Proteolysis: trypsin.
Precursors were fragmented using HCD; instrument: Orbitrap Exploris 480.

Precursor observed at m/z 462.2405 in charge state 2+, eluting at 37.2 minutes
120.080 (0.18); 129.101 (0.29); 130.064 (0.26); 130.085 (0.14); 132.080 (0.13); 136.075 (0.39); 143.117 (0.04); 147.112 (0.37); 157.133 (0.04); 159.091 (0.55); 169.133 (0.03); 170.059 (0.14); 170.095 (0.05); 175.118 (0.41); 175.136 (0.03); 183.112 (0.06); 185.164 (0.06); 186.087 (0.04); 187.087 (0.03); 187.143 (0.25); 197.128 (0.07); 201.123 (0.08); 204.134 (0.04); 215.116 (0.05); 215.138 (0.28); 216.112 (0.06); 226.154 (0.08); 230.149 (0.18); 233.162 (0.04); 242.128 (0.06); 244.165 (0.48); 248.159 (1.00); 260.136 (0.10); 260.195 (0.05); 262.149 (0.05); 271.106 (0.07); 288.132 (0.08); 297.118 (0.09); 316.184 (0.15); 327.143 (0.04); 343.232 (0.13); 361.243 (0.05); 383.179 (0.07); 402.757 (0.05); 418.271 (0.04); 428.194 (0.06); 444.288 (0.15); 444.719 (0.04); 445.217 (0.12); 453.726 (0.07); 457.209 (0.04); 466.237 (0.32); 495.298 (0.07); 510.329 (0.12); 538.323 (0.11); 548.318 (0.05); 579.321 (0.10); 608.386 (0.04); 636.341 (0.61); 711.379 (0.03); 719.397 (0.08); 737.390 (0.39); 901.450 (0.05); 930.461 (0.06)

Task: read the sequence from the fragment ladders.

Precursor neutral mass is 922.466 Da (m/z 462.2405, charge state 2+).

y ions, from the C-terminus, starting at water plus a proton (19.018):
y1 175.118: +156.100 = R
y2 262.149: +87.031 = S
y4 466.237: +204.088 = a gap that may be F + G (this step gives no order)
y5 579.321: +113.084 = L/I
y6 636.341: +57.020 = G
y7 737.390: +101.049 = T
Between the last y ion and the whole peptide (MH+): 186.08 = W

Combined: WTGL[204.088]SR. These steps give only the mass of each gap. Mass does not tell L from I, so L stands for either.

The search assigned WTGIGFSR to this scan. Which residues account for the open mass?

204.088 = GF (calculated 204.090)
Total: 922.466 Da calculated, 922.466 Da from the precursor.

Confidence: confident, 99%
Peak annotations: 175.118 y1, 262.149 y2, 466.237 y4, 579.321 y5, 636.341 y6, 737.390 y7, 288.132 b2, 327.143 b3-H2O, 260.136 a2, 453.726 precursor-NH3²⁺, 120.080 imm(F), 159.091 imm(W)